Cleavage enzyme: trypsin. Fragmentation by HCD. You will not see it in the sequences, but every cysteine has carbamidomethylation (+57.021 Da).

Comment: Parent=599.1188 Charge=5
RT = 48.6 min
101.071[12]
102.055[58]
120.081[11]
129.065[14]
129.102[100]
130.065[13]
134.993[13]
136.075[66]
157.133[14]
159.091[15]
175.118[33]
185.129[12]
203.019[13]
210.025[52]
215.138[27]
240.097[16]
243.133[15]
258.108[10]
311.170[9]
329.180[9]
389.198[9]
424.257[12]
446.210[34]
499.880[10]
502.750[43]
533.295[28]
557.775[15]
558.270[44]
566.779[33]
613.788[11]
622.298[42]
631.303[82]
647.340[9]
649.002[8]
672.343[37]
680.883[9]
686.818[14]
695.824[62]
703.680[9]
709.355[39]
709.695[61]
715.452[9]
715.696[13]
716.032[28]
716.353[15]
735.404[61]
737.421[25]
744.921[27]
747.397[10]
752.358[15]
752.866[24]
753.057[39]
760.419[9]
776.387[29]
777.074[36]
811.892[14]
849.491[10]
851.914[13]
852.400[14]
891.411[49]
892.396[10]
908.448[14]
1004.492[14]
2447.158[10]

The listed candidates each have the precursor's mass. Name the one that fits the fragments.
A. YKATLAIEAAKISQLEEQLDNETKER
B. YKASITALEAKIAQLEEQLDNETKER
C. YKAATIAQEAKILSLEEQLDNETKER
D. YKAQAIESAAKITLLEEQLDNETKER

Answer: B

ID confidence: 0.99
Labelled peaks: imm Q at 101.071, imm E at 102.055, imm Y at 136.075, int AL-CO at 157.133, y1 at 175.118, int AL at 185.129, int IT at 215.138, int EQ-H2O at 240.097, int LE at 243.133, int EQ at 258.108, int EAK-H2O at 311.170, int EAK at 329.180, y7^2+ at 446.210, y8^2+ at 502.750, y4 at 533.295, y9-H2O^2+ at 557.775, y9-NH3^2+ at 558.270, y9^2+ at 566.779, y10-H2O^2+ at 622.298, y10^2+ at 631.303, b6-NH3 at 647.340, y17^3+ at 672.343, b13^2+ at 680.883, y11-H2O^2+ at 686.818, y11^2+ at 695.824, b7 at 735.404, b14^2+ at 744.921, y12^2+ at 752.358, y12^2+ M+1 at 752.866, y19^3+ at 753.057, y6 at 776.387, y14^2+ at 851.914, y7 at 891.411, y15^2+ at 908.448, y8 at 1004.492